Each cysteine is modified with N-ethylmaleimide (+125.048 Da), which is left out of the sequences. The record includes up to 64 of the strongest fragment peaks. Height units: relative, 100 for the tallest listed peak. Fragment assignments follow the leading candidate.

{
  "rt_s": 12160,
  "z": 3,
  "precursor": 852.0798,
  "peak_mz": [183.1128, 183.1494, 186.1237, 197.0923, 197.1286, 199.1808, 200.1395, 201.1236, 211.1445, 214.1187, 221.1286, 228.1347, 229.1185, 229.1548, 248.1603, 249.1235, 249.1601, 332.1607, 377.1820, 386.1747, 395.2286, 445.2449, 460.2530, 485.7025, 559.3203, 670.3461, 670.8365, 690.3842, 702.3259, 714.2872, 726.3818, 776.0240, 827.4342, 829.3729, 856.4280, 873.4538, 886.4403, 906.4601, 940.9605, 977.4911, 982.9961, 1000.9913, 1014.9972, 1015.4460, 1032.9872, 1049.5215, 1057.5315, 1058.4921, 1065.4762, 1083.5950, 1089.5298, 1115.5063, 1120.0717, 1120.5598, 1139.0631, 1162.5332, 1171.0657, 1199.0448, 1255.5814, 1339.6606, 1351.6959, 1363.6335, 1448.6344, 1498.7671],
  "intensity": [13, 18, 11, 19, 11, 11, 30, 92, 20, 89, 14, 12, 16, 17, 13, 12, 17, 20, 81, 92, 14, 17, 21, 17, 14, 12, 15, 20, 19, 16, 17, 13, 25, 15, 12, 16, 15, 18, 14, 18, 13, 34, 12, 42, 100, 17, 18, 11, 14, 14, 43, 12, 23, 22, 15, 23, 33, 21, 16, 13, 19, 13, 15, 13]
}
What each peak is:
y18++: 1032.9872
b2+: 214.1187
b3+: 377.1820
y19++: 1089.5298
b18-NH3++: 1015.4460
y18-CH4SO++: 1000.9913
y20++: 1171.0657
y7+: 827.4342
y12+: 1351.6959
b2-NH3+: 197.0923
y19-CH4SO++: 1057.5315
y6+: 726.3818
y20-CH4SO++: 1139.0631
y3+: 395.2286
y13+: 1498.7671
y2+: 248.1603
a2+: 186.1237
Candidates, best first:
* VNYLGEDQHFGPEQLTAM(+15.99)LFTK, probability 90%
PTMs: oxidation on M18 | Calculated mass: 2553.2210 Da | Precursor error: -1.3 ppm | Share of listed intensity explained: 39% | Bonds covered: 9 of 21 | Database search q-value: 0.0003 | Protein match: Hsc70Cb, isoform G (Hsp110, M9MSL3) | Protein positions: 103-124 | Taxon: Drosophila melanogaster | Precursor neutral mass: 2553.218 Da

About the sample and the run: Material from Drosophila melanogaster was analysed. The sample: strain: S2R+; material: cells; genotype: control knockdown (lacZ dsRNA). The peptides come from proteins digested with trypsin. These are HCD spectra acquired on Q Exactive Plus.